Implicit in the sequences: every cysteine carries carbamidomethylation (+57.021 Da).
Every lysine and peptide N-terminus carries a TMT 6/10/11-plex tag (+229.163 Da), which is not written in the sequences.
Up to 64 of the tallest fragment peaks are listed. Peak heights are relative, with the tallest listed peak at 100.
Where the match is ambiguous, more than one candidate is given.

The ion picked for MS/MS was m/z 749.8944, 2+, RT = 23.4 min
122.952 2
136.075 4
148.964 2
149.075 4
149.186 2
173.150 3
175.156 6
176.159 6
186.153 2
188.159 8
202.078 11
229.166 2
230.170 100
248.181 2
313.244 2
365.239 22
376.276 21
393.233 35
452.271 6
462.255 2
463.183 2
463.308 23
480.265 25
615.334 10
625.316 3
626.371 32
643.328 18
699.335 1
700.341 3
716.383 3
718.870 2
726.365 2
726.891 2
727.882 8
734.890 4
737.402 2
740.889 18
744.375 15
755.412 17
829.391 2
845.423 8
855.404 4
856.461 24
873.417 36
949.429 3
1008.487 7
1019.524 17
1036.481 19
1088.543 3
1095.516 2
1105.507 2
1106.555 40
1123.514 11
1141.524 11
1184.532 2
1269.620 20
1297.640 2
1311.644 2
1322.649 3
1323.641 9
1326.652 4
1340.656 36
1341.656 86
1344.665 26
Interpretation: YSYTEYSK - 99%
PTMs: only the fixed ones
Precursor mass error: -1.0 ppm
Explained intensity: 66%
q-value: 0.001
From protein: S1/P1 Nuclease (EU348_11205, A0A411DMY0)
Protein positions: 183-190
Fragment ions:
122.952 2 ?
136.075 4 imm. Y
148.964 2 ?
149.075 4 ?
149.186 2 ?
173.150 3 ?
175.156 6 ?
176.159 6 ?
186.153 2 ?
188.159 8 ?
202.078 11 ?
229.166 2 ?
230.170 100 intact tag
248.181 2 ?
313.244 2 ?
365.239 22 a1
376.276 21 y1
393.233 35 b1
452.271 6 a2
462.255 2 b2-H2O
463.183 2 ?
463.308 23 y2
480.265 25 b2
615.334 10 a3
625.316 3 b3-H2O
626.371 32 y3
643.328 18 b3
699.335 1 ?
700.341 3 ?
716.383 3 a4
718.870 2 ?
726.365 2 b4-H2O
726.891 2 ?
727.882 8 ?
734.890 4 ?
737.402 2 y4-H2O
740.889 18 precursor-H2O++
744.375 15 b4
755.412 17 y4
829.391 2 ?
845.423 8 a5
855.404 4 b5-H2O
856.461 24 y5
873.417 36 b5
949.429 3 ?
1008.487 7 a6
1019.524 17 y6
1036.481 19 b6
1088.543 3 y7-H2O
1095.516 2 a7
1105.507 2 b7-H2O
1106.555 40 y7
1123.514 11 b7
1141.524 11 ?
1184.532 2 ?
1269.620 20 ?
1297.640 2 ?
1311.644 2 ?
1322.649 3 ?
1323.641 9 ?
1326.652 4 ?
1340.656 36 ?
1341.656 86 ?
1344.665 26 ?

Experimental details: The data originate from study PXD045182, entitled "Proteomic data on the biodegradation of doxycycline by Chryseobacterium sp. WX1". The sample analysed here came from Chryseobacterium sp. P567. The sample: strain: WX1; material: cells; time: 24 h; medium: doxycycline degradation medium. Proteins were digested with trypsin. Mass spectrometer: Orbitrap Exploris 480. Fragmentation method: HCD.